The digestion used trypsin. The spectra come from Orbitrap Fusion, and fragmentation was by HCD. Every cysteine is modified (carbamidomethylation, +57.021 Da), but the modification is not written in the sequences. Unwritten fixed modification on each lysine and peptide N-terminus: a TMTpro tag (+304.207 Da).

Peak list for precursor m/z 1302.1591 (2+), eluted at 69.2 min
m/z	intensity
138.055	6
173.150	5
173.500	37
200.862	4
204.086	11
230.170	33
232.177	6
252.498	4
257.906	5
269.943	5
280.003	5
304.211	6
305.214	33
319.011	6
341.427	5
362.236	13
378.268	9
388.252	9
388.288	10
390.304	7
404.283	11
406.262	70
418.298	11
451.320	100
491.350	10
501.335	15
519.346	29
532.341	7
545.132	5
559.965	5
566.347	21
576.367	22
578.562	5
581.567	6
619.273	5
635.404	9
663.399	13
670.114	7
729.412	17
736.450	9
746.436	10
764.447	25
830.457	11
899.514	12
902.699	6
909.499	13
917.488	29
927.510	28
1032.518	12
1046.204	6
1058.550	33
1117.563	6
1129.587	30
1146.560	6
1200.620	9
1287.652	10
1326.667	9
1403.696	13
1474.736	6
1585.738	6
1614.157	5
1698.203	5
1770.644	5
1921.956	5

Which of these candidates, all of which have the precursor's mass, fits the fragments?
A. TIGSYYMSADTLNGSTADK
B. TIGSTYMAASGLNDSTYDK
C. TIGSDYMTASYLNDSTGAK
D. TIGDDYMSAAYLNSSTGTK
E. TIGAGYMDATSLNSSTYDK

TIGSTYMAASGLNDSTYDK, labeled B. b and y ions that find a matching peak: 6 for A, 19 for B, 5 for C, 4 for D and 8 for E.

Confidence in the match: confident
Fragment ions: {"305.21": "intact tag", "378.27": "a1", "406.26": "b1", "451.32": "y1", "491.35": "a2", "501.34": "b2-H2O", "519.35": "b2", "566.35": "y2", "576.37": "b3", "635.40": "a4", "663.40": "b4", "729.41": "y3", "736.45": "a5", "746.44": "b5-H2O", "764.45": "b5", "830.46": "y4", "899.51": "a6", "909.50": "b6-H2O", "917.49": "y5", "927.51": "b6", "1032.52": "y6", "1058.55": "b7", "1129.59": "b8", "1146.56": "y7", "1200.62": "b9", "1287.65": "b10", "1326.67": "b11-H2O", "1403.70": "y10", "1474.74": "y11"}